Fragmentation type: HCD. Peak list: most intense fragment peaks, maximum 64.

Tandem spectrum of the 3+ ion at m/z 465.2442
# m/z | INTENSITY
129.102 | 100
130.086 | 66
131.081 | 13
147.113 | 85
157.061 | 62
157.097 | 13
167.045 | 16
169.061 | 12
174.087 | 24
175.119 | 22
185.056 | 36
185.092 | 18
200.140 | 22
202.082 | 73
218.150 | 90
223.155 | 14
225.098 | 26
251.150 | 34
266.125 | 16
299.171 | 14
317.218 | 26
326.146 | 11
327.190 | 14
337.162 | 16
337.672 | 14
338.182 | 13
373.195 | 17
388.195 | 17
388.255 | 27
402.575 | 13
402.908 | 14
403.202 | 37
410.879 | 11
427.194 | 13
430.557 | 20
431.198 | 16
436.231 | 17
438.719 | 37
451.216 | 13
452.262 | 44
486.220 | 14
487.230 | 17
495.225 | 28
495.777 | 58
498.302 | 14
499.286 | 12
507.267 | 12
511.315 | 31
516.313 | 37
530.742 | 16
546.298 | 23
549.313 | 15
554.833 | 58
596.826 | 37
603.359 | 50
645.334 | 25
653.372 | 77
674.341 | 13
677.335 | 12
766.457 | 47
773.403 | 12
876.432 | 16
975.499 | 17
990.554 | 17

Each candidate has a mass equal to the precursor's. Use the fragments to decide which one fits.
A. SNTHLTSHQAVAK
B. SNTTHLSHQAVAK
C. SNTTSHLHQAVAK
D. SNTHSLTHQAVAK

Best fit: C
b and y ions that find a matching peak: 10 for A, 12 for B, 14 for C and 10 for D.

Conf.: confident
Peaks accounted for: 147.113 (y1); 218.150 (y2); 317.218 (y3); 388.255 (y4); 516.313 (y5); 653.372 (y6); 327.190 (y6^2); 766.457 (y7); 452.262 (y8^2); 990.554 (y9); 495.777 (y9^2); 546.298 (y10^2); 596.826 (y11^2); 436.231 (y12^3); 202.082 (b2); 129.102 (y1-H2O); 130.086 (y1-NH3); 200.140 (y2-H2O); 499.286 (y5-NH3); 645.334 (y12-NH3^2); 185.056 (b2-NH3); 431.198 (b8-NH3^2); 495.225 (b9-NH3^2); 530.742 (b10-NH3^2); 174.087 (a2); 223.155 (int HL-CO); 225.098 (int SH); 251.150 (int HL); 266.125 (int HQ); 299.171 (int QAV); 326.146 (int TSH); 337.162 (int HQA); 338.182 (int SHL); 427.194 (int TTSH)